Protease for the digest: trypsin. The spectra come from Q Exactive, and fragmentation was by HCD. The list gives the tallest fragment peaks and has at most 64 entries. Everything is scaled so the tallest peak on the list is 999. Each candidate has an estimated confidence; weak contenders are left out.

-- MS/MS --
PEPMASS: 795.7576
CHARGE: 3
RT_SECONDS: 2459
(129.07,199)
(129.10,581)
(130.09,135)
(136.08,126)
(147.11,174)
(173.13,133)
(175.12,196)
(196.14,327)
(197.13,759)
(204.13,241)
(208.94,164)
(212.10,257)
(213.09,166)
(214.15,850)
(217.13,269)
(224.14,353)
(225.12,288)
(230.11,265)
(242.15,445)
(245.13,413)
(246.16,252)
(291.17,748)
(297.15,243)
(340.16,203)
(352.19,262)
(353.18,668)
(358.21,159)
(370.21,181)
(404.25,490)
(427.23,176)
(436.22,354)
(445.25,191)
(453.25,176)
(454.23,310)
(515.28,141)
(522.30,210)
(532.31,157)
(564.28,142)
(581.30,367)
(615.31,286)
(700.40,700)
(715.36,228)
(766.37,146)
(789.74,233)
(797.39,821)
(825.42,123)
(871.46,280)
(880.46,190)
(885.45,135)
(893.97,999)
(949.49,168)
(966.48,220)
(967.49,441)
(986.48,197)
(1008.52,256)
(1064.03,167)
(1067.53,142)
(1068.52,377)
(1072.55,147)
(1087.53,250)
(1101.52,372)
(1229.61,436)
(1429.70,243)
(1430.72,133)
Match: QLQTQPFISIKDDGNPAQISGK, probability 99%
Mods: none
Chemical formula: C104H169N29O35
Residues the ladder does not order: Q1-L2, T4-Q5, P6-I8, S9-I10, G14-N15, P16-A17
Ions assigned:
| m/z | ion |
|---|---|
| 147.11 | y1 |
| 204.13 | y2 |
| 291.17 | y3 |
| 404.25 | y4 |
| 532.31 | y5 |
| 700.40 | y7 |
| 871.46 | y9 |
| 986.48 | y10 |
| 1101.52 | y11 |
| 1229.61 | y12 |
| 615.31 | y12 2+ |
| 715.36 | y14 2+ |
| 893.97 | y17 2+ |
| 1008.52 | y19 2+ |
| 1072.55 | y20 2+ |
| 242.15 | b2 |
| 370.21 | b3 |
| 129.10 | y1-H2O |
| 130.09 | y1-NH3 |
| 515.28 | y5-NH3 |
| 427.23 | y9-H2O 2+ |
| 885.45 | y17-NH3 2+ |
| 949.49 | y18-NH3 2+ |
| 1064.03 | y20-NH3 2+ |
| 224.14 | b2-H2O |
| 225.12 | b2-NH3 |
| 352.19 | b3-H2O |
| 353.18 | b3-NH3 |
| 453.25 | b4-H2O |
| 454.23 | b4-NH3 |
| 581.30 | b5-H2O |
| 825.42 | b7-H2O |
| 214.15 | a2 |
| 789.74 | parent-H2O 3+ |
| 212.10 | NP internal |
| 217.13 | PF-CO internal |
| 230.11 | QT internal |
| 245.13 | PF internal |
| 297.15 | PAQ internal |
| 340.16 | GNPA internal |
| 358.21 | PFI internal |
| 445.25 | PFIS internal |